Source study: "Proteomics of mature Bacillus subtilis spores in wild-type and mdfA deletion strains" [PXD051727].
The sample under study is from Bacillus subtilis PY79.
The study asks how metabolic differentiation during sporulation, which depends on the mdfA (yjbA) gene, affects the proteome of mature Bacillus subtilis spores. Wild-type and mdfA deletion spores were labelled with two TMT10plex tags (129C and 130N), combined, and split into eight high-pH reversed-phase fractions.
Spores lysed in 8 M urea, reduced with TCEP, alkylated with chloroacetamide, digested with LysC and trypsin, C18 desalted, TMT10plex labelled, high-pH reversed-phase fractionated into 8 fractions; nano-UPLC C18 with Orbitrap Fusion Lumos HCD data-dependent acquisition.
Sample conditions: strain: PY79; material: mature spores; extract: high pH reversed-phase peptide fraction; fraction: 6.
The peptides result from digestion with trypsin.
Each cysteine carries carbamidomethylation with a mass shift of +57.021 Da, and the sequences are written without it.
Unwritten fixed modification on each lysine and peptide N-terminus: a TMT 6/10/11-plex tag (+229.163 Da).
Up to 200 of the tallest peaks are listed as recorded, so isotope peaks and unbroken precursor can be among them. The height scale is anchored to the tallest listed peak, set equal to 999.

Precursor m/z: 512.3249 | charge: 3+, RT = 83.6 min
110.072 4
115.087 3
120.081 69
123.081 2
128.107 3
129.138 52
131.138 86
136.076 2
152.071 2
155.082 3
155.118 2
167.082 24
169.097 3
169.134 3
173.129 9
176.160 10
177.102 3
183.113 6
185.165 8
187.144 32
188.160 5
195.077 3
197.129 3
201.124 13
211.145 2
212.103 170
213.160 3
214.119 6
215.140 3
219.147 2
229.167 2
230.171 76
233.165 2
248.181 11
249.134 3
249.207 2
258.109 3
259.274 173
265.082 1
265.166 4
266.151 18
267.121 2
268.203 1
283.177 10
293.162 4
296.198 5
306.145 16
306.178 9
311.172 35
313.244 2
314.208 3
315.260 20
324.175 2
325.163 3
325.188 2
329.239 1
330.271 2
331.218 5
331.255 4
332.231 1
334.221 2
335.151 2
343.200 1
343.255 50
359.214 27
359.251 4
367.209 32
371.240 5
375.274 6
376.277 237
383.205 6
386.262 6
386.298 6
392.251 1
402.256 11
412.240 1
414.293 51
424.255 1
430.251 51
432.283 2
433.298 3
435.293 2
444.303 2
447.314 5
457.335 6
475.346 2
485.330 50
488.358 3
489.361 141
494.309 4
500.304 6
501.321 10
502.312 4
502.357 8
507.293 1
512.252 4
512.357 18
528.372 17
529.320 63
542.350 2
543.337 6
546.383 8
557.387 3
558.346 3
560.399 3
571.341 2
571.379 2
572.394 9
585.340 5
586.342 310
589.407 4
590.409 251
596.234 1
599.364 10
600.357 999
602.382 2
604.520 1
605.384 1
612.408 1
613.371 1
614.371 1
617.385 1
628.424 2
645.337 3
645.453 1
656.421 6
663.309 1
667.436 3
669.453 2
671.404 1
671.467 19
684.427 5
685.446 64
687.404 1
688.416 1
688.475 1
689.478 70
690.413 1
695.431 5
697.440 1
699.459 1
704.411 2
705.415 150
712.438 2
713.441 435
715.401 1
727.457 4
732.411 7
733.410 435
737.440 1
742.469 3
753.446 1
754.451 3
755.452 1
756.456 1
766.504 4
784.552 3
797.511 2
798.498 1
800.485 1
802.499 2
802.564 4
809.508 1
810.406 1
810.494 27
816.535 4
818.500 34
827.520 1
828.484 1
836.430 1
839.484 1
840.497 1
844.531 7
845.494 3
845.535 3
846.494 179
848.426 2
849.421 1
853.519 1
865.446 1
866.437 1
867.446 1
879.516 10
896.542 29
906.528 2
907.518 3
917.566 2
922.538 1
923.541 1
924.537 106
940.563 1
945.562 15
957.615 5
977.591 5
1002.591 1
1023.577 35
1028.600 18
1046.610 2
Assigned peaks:
y1 +K 376.277
y2 +I 489.361
y3 +T 590.409
y4 +V 689.478
y5 +L 802.564
b1 +E 359.214
b2 +A 430.251
b3 +V 529.320
b4 +G 586.342
b5 +F 733.410
b6 +L 846.494
b7 +V 945.562
b8 +T 1046.610
y1-NH3 359.251
y3-H2O 572.394
y4-H2O 671.467
y5-H2O 784.552
b2-H2O 412.240
b5-H2O 715.401
b6-H2O 828.484
b8-H2O 1028.600
a1 331.218
a2 402.256
a3 501.321
a4 558.346
a5 705.415
a6 818.500
a7 917.566
int. VT-CO 173.129
int. VT-H2O 183.113
int. LV-CO 185.165
int. TI-CO 187.144
int. TI-H2O 197.129
int. VT 201.124
int. LV 213.160
int. TI 215.140
int. LVT-H2O 296.198
int. LVT 314.208
Imm-F 120.081
tag ion 230.171
reporter ion 129.138
reporter ion 131.138
Candidate: EAVGFLVTIK, 0.99
Elemental formula: C67[13C]8H125N13[15N]2O18 | Theoretical neutral mass: 1533.9536 Da | Matched intensity: 47% | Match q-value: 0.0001 | Taxon: Bacillus subtilis | Residues the ladder does not order: none